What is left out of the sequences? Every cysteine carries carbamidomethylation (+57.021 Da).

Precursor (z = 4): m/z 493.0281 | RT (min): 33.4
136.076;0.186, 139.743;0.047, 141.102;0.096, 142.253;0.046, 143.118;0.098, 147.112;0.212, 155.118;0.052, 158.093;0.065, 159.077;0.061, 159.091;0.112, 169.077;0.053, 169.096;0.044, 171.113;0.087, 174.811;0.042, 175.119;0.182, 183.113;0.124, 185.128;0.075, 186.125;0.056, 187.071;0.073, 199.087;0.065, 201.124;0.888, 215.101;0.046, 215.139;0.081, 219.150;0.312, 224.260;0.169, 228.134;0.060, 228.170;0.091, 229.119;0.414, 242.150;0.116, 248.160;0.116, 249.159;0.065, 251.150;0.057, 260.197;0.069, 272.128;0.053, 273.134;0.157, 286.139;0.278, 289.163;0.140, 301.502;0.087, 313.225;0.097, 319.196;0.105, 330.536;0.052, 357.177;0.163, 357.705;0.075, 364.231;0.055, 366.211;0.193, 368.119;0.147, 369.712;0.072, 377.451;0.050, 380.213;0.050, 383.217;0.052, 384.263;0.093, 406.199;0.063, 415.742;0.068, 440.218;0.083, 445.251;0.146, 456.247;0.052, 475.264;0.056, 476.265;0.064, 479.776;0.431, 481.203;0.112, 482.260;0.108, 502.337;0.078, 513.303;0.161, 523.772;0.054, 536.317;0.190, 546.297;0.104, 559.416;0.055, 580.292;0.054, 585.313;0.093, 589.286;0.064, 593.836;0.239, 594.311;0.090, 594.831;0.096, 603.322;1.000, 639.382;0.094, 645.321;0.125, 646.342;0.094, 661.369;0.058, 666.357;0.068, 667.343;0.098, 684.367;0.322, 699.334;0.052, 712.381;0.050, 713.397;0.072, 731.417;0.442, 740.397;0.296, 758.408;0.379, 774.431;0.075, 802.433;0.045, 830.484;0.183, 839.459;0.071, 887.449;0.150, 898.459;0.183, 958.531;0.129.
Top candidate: KLAAENGVDLGAVKGTGVGGR
Est. probability: 99%
Modified residues: none | Molecular formula: C83H145N27O28 | Calculated mass: 1968.0752 Da | Explained intensity: 44% | Backbone bonds with an ion: 14 of 20 | Neutral mass: 1968.083 Da
Assignments: 175.119 = y1; 289.163 = y3; 445.251 = y5; 546.297 = y6; 603.322 = y7; 731.417 = y8; 366.211 = y8 2+; 830.484 = y9; 415.742 = y9 2+; 958.531 = y11; 479.776 = y11 2+; 536.317 = y12 2+; 593.836 = y13 2+; 313.225 = b3; 384.263 = b4; 513.303 = b5; 684.367 = b7; 898.459 = b9; 475.264 = b15 3+; 158.093 = y1-NH3; 585.313 = y7-H2O; 713.397 = y8-H2O; 357.705 = y8-NH3 2+; 666.357 = b7-H2O; 667.343 = b7-NH3; 383.217 = b8-H2O 2+; 228.134 = int. GAV; 242.150 = int. LGA; 286.139 = int. DLG; 357.177 = int. DLGA
Apparently also in the isolation window: VELYYATK, 2+, precursor 493.77. Ions: 147.112 = y1; 229.119 = b2; 248.160 = y2; 319.196 = y3; 482.260 = y4; 645.321 = y5; 758.408 = y6; 887.449 = y7

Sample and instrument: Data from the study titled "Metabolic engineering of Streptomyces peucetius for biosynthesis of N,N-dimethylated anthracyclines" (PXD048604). Origin (species): Streptomyces peucetius subsp. caesius. The proteins underwent trypsin digestion. Spectra were acquired by HCD fragmentation; the instrument was Q Exactive HF.